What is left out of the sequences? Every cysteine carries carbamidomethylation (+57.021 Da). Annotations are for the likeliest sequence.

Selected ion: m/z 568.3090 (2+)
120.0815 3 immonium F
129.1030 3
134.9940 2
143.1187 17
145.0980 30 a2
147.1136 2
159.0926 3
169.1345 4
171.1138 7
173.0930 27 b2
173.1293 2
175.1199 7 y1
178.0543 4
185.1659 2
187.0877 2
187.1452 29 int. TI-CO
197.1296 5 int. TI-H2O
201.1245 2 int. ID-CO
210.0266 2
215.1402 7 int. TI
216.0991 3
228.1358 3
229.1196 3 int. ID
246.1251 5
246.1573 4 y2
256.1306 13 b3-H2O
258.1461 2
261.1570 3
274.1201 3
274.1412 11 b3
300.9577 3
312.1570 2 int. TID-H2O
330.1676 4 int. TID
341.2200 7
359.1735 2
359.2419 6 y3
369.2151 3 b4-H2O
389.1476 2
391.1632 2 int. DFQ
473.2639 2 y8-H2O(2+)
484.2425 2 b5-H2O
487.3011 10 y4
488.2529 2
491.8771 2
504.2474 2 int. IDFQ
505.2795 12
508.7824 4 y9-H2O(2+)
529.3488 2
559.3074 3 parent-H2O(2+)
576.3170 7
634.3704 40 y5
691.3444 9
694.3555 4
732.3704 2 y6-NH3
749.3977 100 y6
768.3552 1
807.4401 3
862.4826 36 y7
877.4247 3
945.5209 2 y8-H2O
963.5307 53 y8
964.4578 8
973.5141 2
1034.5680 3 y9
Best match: TATIDFQLAR
ID confidence: almost certain
Calculated mass: 1134.6033 Da; Explained intensity: 75%; Bonds covered: 9 of 9; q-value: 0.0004; Measured neutral mass: 1134.603 Da; Stretches of unproven order: none

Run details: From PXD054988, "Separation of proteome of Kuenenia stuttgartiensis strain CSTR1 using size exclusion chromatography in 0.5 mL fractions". Species sampled: Candidatus Kuenenia stuttgartensis. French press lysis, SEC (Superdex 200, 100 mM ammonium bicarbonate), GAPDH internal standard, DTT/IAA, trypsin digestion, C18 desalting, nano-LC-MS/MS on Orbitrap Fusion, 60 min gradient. The sample: run type: fraction series; strain: CSTR1; material: cell extract; extract: size exclusion fraction F18 (0.5 mL); fraction: F18. The digest was prepared with trypsin. Precursors were fragmented using HCD; instrument: Orbitrap Fusion.